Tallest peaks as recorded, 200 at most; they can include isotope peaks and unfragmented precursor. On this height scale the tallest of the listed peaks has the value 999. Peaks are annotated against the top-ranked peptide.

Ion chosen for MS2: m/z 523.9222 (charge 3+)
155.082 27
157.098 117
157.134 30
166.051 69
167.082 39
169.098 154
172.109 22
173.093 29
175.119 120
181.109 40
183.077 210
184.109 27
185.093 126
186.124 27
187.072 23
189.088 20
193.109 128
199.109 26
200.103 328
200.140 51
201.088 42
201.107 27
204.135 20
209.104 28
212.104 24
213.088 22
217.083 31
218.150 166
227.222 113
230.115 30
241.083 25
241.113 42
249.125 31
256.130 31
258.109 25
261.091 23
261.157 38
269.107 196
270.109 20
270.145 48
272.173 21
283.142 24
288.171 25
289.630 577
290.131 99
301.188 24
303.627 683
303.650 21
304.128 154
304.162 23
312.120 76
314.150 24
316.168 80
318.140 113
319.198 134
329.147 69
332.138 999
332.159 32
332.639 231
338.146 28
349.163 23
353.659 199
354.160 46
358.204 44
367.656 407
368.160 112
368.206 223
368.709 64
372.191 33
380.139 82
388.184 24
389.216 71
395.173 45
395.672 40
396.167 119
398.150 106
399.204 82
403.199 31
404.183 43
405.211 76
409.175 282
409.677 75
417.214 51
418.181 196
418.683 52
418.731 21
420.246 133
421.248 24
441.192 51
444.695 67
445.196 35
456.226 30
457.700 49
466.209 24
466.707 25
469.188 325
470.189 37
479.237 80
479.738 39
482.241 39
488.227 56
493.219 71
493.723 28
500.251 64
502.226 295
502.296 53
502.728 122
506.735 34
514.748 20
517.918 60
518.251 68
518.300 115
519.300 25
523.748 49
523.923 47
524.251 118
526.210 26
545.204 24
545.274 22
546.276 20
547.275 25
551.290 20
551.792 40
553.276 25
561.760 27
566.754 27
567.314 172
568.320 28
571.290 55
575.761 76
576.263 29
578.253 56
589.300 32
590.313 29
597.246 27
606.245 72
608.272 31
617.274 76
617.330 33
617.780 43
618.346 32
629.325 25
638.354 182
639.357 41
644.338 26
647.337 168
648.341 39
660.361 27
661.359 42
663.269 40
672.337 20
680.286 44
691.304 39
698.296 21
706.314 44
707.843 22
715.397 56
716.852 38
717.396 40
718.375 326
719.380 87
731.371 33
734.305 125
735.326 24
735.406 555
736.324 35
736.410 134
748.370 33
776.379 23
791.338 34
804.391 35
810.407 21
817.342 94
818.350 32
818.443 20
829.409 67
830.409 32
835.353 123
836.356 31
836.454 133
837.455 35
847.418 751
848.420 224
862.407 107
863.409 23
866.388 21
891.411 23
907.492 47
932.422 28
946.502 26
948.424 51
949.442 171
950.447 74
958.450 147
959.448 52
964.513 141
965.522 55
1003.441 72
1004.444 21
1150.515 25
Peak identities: 155.082 [int(AT-18)] | 169.098 [int(PA)] | 173.093 [int(AT)] | 181.109 [int(AH-28)] | 183.077 [int(EA-18)] | 199.109 [int(TP)] | 200.140 [y2-18] | 201.088 [int(EA)] | 209.104 [int(AH)] | 212.104 [int(GAT-18)] | 218.150 [y2] | 230.115 [int(GAT)] | 241.113 [a2] | 249.125 [int(FT)] | 261.091 [int(ME)] | 269.107 [b2] | 270.109 [b2 M+1] | 270.145 [int(ATP)] | 301.188 [y3-18] | 303.627 [b5(2+)] | 304.128 [b5(2+) M+1] | 316.168 [int(PAF)] | 319.198 [y3] | 332.138 [b6(2+)] | 332.639 [b6(2+) M+1] | 338.146 [int(EAH)] | 367.656 [b7(2+)] | 368.160 [b7(2+) M+1] | 368.206 [y7(2+)] | 368.709 [y7(2+) M+1] | 380.139 [b3-18] | 398.150 [b3] | 409.175 [b8-18(2+)] | 409.677 [b8-18(2+) M+1] | 417.214 [int(TPAF)] | 418.181 [b8(2+)] | 418.683 [b8(2+) M+1] | 418.731 [y8(2+)] | 420.246 [y4] | 421.248 [y4 M+1] | 441.192 [a4] | 457.700 [b9-18(2+)] | 466.707 [b9(2+)] | 469.188 [b4] | 470.189 [b4 M+1] | 493.219 [b10-18(2+)] | 493.723 [b10-18(2+) M+1] | 502.226 [b10(2+)] | 502.728 [b10(2+) M+1] | 517.918 [precursor-18(3+)] | 518.251 [precursor-17(3+)] | 523.923 [precursor(3+)] | 551.290 [y11(2+)] | 566.754 [b11-18(2+)] | 567.314 [y5] | 568.320 [y5 M+1] | 575.761 [b11(2+)] | 576.263 [b11(2+) M+1] | 578.253 [a5] | 589.300 [int(PAFTTA)] | 606.245 [b5] | 617.274 [b12-18(2+)] | 617.780 [b12-18(2+) M+1] | 638.354 [y6] | 639.357 [y6 M+1] | 663.269 [b6] | 706.314 [a7] | 707.843 [y14-18(2+)] | 716.852 [y14(2+)] | 717.396 [y7-18] | 718.375 [y7-17] | 719.380 [y7-17 M+1] | 734.305 [b7] | 735.406 [y7] | 736.410 [y7 M+1] | 817.342 [b8-18] | 818.350 [b8-18 M+1] | 818.443 [y8-18] | 835.353 [b8] | 836.356 [b8 M+1] | 836.454 [y8] | 837.455 [y8 M+1] | 907.492 [y9] | 946.502 [y10-18] | 964.513 [y10] | 965.522 [y10 M+1] | 1003.441 [b10] | 1004.444 [b10 M+1] | 1150.515 [b11]
Candidate peptides: {"HMEAHGATPAFTTAK": 0.99}
Mods: none
Elemental formula: C68H104N20O21S
Calculated mass: 1568.7406 Da
Bond coverage: 13 of 14
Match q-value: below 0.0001
Protein's organism: Danio rerio
Residues the ladder does not order: A14-K15

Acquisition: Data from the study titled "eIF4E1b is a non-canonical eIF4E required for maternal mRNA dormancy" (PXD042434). The specimen is from Danio rerio. Anti-GFP agarose immunoprecipitation from oocyte or embryo lysates, on-bead tryptic digestion; nanoLC (PepMap C18, 120 min gradient) on Orbitrap Exploris 480 or Orbitrap Eclipse with FAIMS, data-dependent acquisition. enzyme=trypsin. Tandem mass spectra were obtained by HCD.